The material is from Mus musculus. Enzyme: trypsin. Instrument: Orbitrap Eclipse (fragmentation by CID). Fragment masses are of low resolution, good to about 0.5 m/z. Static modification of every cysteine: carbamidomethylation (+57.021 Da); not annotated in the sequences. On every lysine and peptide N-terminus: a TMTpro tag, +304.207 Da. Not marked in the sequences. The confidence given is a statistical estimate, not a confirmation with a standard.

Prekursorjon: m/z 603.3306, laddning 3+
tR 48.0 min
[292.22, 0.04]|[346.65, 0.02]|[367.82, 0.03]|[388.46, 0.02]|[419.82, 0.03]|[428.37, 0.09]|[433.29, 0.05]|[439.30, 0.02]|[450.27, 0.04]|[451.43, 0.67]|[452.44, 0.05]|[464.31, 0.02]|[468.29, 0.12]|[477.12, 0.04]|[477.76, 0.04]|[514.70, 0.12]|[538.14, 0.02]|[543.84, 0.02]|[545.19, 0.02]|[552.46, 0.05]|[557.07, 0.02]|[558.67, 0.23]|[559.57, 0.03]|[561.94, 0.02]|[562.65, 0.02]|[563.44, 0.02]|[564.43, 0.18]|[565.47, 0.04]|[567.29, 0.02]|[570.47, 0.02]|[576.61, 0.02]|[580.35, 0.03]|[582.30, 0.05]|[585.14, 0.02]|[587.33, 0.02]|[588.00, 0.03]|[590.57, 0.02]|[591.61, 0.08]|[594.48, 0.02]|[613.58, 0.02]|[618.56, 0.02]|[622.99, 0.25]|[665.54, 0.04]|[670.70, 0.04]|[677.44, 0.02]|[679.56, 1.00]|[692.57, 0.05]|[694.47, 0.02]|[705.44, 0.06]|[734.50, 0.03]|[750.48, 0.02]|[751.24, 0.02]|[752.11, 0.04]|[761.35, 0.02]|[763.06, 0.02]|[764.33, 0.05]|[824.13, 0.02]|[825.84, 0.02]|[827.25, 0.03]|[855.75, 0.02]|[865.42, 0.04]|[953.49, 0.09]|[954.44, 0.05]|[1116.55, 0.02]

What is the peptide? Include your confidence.
AEAETM(+15.99)YQIK
Conf.: 99%
Other possibilities: -

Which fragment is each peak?
y1+ 451.43, y2+ 564.43, y3+ 692.57, y4++ 428.37, y6++ 552.46, b4+ 705.44, b6+ 953.49, b7+ 1116.55, b7++ 558.67, b8++ 622.99, b9++ 679.56, b6-H2O++ 468.29, a4+ 677.44, y1+ iso1 452.44, y2+ iso1 565.47, b6+ iso1 954.44

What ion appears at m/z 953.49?
m/z 953.49 corresponds to b6+, i.e. the first 6 residues (AEAETM), charge 1+.

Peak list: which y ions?
y1, y2, y3, y4 and y6.

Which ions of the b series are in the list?
b4, b6, b7, b8 and b9.